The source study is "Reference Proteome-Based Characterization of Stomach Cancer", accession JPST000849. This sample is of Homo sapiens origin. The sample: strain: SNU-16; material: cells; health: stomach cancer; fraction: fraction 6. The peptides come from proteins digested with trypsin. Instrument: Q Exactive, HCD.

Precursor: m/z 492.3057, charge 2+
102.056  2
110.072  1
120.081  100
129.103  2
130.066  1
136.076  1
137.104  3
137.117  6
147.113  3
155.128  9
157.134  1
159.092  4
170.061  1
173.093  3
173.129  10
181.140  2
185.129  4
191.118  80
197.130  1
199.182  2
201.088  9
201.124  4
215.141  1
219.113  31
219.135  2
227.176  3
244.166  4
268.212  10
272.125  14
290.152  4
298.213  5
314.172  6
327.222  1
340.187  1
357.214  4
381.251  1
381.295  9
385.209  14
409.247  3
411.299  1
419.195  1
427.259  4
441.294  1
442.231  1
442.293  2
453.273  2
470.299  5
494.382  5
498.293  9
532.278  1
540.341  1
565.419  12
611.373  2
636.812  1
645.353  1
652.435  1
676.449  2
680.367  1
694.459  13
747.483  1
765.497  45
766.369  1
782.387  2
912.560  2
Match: AFAEALLLK(+8.01), probability 0.99
PTMs: a heavy SILAC label on K9 | Elemental formula: C41[13C]6H78N8[15N]2O12 | Theoretical neutral mass: 982.5943 Da | Mass error: +2.6 ppm | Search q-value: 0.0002 | Source protein: 15-hydroxyprostaglandin dehydrogenase [NAD(+)] (HPGD, P15428) | Location: 20-28 | Species: Homo sapiens | Measured neutral mass: 982.597 Da
Fragment annotation:
120.08: immonium F
191.12: a2
765.50: y7
219.11: b2
272.13: int AEA
385.21: int AEAL
694.46: y6
565.42: y5
268.21: y2
155.13: y1
201.09: int AE
381.30: y3
314.17: int EAL
137.12: y1-H2O
298.21: int ALL
494.38: y4
290.15: b3
427.26: int EALL
185.13: int AL
173.09: int AE-CO
227.18: int LL
199.18: int LL-CO
102.06: immonium E
676.45: y6-H2O
912.56: y8
419.20: b4
157.13: int AL-CO
411.30: int ALLL
747.48: y7-H2O